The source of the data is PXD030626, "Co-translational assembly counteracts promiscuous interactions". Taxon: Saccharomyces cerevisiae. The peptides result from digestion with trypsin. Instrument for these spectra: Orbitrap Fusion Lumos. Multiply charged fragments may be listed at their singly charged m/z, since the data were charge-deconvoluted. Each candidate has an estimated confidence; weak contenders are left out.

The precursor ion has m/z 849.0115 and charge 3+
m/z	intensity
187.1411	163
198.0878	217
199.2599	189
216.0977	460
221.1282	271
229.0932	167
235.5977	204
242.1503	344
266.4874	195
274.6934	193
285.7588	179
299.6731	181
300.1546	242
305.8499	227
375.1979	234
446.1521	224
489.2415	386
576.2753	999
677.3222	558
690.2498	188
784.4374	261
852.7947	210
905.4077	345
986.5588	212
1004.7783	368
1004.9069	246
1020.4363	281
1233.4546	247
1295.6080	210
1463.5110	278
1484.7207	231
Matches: {"ADIQSSTFTNDDDDDNNTSNNNK": "highly likely"}
Modifications: none
Monoisotopic mass: 2544.0120 Da
Matched intensity: 57%
Backbone bonds with an ion: 7 of 22
Protein: Phosphate system positive regulatory protein PHO81 (PHO81, P17442)
Location: 207-229
Order taken from the database: A1-I3, Q4-D14, N21-K23
Assignments: 576.2753 y5, 677.3222 y6, 216.0977 internal QS, 489.2415 y4, 905.4077 y8, 242.1503 internal IQ, 1020.4363 y9, 1463.5110 y13-17, 1233.4546 y11-17, 300.1546 b3, 375.1979 y3, 446.1521 internal TNDD, 198.0878 internal QS-18, 229.0932 internal NN